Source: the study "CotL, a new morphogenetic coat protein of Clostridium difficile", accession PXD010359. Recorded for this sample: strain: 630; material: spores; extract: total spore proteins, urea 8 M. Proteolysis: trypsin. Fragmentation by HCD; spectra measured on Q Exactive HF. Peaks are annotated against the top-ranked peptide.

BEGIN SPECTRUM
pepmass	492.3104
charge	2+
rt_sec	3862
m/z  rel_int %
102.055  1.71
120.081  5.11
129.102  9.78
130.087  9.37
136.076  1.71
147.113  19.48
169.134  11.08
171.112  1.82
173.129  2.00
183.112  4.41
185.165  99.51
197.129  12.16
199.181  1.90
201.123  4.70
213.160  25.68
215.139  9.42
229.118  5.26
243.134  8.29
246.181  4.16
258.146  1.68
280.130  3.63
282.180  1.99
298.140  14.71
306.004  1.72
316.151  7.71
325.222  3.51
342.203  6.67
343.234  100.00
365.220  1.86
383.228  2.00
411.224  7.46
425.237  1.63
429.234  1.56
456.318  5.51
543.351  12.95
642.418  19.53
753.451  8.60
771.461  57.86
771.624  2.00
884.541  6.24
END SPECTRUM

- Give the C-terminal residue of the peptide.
  Residue: lysine (K).

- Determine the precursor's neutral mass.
  Multiplying (m/z − 1.00728) by 2 gives a neutral mass of 982.606 Da.

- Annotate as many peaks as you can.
  102.055 (imm E); 129.102 (y1-H2O); 130.087 (y1-NH3); 147.113 (y1); 169.134 (int. PV-CO); 173.129 (int. SI-CO); 183.112 (int. SI-H2O); 185.165 (a2); 197.129 (int. PV); 201.123 (int. SI); 213.160 (b2); 215.139 (int. IE-CO); 229.118 (int. EV); 243.134 (int. IE); 246.181 (y2); 298.140 (int. EVS-H2O); 316.151 (int. EVS); 325.222 (y3-H2O); 342.203 (b3); 343.234 (y3); 429.234 (int. IEVS); 456.318 (y4); 543.351 (y5); 642.418 (y6); 753.451 (y7-H2O); 771.461 (y7); 884.541 (y8)

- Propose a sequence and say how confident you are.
  #1 VIEVSIPVK, almost certain